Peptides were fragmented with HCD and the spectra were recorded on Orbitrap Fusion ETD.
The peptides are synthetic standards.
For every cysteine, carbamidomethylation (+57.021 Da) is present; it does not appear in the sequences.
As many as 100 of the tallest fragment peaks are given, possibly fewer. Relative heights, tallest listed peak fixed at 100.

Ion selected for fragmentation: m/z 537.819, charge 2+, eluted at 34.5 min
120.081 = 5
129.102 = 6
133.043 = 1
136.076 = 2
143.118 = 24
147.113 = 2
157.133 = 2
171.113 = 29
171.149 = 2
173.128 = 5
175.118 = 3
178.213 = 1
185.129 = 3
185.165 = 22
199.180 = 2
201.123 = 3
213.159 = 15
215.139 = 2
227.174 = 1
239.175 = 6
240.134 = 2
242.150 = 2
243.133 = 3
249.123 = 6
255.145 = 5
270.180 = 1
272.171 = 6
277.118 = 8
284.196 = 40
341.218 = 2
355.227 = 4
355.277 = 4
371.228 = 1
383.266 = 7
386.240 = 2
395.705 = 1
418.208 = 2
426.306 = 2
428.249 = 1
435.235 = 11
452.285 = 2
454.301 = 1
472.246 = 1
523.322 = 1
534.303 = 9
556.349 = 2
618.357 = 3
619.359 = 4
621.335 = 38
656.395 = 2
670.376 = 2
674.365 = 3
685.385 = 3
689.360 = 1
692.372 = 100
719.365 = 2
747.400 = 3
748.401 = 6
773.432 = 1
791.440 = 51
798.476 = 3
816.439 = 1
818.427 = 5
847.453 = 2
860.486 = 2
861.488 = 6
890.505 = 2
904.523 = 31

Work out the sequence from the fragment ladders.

At charge 2+, a precursor m/z of 537.819 gives a neutral mass of 1073.623 Da.

y ladder as read from the C-terminus, with water plus a proton (19.018) as the base:
y1 175.118: +156.100 = R
y2 272.171: +97.053 = P
y3 435.235: +163.064 = Y
y4 534.303: +99.068 = V
y5 621.335: +87.032 = S
y6 692.372: +71.037 = A
y7 791.440: +99.068 = V
y8 904.523: +113.083 = L/I
Difference between MH+ and the last y ion: 170.11 = possibly A + V, or G + L/I (order not shown)

Series: b; read from: N-terminus; start: a proton (1.007):
b2 171.113: +170.106 = possibly A + V, or G + L/I (order not shown)
b3 284.196: +113.083 = L/I
b4 383.266: +99.070 = V
b5 454.301: +71.035 = A

The steps fix (170.106 Da)LVASVYPR, where a mass stands for residues that they leave open. Any L could be I.

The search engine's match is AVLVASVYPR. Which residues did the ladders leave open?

Gap 170.106 -> AV (170.106)
Calculated mass 1073.623 Da; observed 1073.623 Da.

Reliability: 0.99
Peak annotations: 136.08: immonium Y; 143.12: a2; 171.11: b2; 175.12: y1; 185.17: VL-CO internal; 213.16: VL internal; 255.15: y2-NH3; 272.17: y2; 284.20: b3; 371.23: LVAS internal; 383.27: b4; 418.21: y3-NH3; 426.31: a5; 435.24: y3; 454.30: b5; 523.32: b6-H2O; 534.30: y4; 621.34: y5; 674.37: y6-H2O; 692.37: y6; 773.43: y7-H2O; 791.44: y7; 904.52: y8